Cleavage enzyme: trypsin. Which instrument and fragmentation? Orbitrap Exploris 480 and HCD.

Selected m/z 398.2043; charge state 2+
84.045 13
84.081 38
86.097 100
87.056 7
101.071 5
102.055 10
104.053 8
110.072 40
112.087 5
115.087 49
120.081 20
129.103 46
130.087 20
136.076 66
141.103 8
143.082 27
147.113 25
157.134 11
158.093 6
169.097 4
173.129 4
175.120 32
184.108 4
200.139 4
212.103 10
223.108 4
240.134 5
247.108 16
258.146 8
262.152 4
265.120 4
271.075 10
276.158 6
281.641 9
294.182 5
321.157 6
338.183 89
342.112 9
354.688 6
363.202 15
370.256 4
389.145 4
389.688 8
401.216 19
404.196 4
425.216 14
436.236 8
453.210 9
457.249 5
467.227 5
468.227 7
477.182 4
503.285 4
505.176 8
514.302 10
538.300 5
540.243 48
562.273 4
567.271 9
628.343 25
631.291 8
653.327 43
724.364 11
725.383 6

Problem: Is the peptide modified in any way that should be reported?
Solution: No modifications to list.

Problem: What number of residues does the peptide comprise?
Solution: Residue count: 7.

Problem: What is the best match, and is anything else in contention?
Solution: AALSDYR (confidence 99%)

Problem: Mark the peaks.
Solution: 86.10 [imm(L/I)], 112.09 [imm(R-NH3)], 115.09 [a2], 136.08 [imm(Y)], 143.08 [b2], 158.09 [y1-NH3], 175.12 [y1], 321.16 [y2-NH3], 338.18 [y2], 389.69 [precursor-NH3^2+], 453.21 [y3], 540.24 [y4], 653.33 [y5], 724.36 [y6]